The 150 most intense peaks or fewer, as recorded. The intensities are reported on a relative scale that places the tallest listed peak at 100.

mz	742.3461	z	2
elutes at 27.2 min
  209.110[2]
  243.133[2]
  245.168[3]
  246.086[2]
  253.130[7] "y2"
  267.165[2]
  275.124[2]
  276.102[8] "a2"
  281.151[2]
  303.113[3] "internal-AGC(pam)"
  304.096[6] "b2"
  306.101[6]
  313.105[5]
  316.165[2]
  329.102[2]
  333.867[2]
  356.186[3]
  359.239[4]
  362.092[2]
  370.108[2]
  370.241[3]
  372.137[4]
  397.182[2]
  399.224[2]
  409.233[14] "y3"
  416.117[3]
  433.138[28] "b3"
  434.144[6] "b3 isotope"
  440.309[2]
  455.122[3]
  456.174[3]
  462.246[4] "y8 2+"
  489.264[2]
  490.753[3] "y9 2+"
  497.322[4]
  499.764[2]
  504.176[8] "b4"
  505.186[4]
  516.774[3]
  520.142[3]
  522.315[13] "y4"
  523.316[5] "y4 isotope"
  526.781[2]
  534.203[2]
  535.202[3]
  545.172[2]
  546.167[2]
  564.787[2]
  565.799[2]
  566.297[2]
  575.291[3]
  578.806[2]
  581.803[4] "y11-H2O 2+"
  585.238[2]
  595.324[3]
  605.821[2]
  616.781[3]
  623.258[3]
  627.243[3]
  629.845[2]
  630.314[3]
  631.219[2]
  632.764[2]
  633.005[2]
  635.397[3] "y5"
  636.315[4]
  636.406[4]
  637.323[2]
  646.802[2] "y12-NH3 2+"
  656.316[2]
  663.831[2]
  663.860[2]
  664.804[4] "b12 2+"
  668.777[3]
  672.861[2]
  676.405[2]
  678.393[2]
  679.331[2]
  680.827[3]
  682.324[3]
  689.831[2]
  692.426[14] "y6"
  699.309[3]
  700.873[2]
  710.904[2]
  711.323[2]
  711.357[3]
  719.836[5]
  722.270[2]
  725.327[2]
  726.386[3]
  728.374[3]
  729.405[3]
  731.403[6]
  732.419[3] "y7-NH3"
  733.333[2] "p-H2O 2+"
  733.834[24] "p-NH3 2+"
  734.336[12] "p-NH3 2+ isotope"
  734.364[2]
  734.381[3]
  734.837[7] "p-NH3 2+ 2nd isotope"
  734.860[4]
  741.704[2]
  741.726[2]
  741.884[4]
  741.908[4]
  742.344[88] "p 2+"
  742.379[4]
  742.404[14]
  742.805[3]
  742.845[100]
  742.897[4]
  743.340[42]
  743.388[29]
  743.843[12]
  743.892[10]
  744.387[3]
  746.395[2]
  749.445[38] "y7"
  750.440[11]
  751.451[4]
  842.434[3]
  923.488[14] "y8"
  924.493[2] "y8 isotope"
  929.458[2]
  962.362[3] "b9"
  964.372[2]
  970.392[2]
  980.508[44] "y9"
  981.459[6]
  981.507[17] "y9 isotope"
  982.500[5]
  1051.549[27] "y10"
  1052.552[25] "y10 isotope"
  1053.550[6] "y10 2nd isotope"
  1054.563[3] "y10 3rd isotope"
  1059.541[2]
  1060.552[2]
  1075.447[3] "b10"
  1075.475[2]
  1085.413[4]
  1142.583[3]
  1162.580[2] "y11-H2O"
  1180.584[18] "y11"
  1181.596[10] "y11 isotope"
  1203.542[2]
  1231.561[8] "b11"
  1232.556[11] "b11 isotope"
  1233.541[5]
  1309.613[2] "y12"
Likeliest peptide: C(pam)EEAGC(pam)GGLLRPH, 99%
Formula: C60H98N20O20S2; Calculated monoisotopic mass: 1482.6708 Da; Mass error: +4.6 ppm; Share of listed intensity explained: 50%; Bond coverage: 12 of 12; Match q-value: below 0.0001; From protein: NAD-dependent protein deacylase sirtuin-5, mitochondrial (SIRT5, Q9NXA8); Precursor neutral mass: 1482.678 Da; Termini: one end was not made by the enzyme; Stretches of unproven order: none

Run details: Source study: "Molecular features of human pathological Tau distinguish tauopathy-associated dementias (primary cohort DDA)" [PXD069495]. The sample was prepared from Homo sapiens. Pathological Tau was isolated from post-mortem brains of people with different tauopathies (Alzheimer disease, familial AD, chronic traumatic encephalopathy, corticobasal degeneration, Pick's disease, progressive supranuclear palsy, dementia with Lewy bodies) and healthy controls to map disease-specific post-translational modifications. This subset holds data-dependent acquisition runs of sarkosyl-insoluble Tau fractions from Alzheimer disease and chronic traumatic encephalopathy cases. Conditions of this sample: material: cerebral cortex; clinical group: chronic traumatic encephalopathy; extract: sarkosyl-insoluble fraction. Cleaved with trypsin. Mass spectrometer used: timsTOF Pro.